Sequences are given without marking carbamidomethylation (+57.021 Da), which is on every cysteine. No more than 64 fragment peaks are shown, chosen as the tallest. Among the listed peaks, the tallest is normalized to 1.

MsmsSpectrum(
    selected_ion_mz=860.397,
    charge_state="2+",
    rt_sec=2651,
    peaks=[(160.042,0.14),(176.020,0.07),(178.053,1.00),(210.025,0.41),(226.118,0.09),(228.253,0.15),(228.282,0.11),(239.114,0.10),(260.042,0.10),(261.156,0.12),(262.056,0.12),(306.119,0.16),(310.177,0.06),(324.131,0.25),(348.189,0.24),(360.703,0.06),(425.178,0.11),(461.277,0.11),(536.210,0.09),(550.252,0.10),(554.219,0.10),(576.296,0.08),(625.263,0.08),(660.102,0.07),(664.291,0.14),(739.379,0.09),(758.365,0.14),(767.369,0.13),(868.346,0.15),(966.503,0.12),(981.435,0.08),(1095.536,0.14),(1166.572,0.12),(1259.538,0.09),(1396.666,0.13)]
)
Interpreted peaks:
* 261.156 = y2 +NK
* 348.189 = y3 +S
* 461.277 = y4 +I
* 576.296 = y5 +D
* 966.503 = y9
* 1095.536 = y10 +E
* 1166.572 = y11 +A
* 1396.666 = y13 +TE
* 767.369 = y14²⁺ +H
* 324.131 = b3 +GEH
* 425.178 = b4 +T
* 554.219 = b5 +E
* 625.263 = b6 +A
* 868.346 = b9 +EGG
* 981.435 = b10 +I
* 1259.538 = b12 +YD
* 758.365 = y14-H2O²⁺
* 306.119 = b3-H2O
* 536.210 = b5-H2O
* 239.114 = internal HT
Candidate: GEHTEAEGGIYDISNK
Reliability: confident, 99%
Modifications: none
Chemical formula: C72H110N20O29
Calculated mass: 1718.7748 Da
Matched intensity: 48%
Bonds covered: 12 of 15
Neutral mass: 1718.779 Da
Order not fixed by the main ion series: G1-E2, N15-K16

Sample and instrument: The sample derives from Temnothorax nylanderi. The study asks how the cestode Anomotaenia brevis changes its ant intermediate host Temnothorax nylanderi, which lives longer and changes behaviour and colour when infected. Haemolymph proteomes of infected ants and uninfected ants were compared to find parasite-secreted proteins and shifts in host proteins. Protease: trypsin. Fragment spectra were generated by HCD and measured on Q Exactive HF.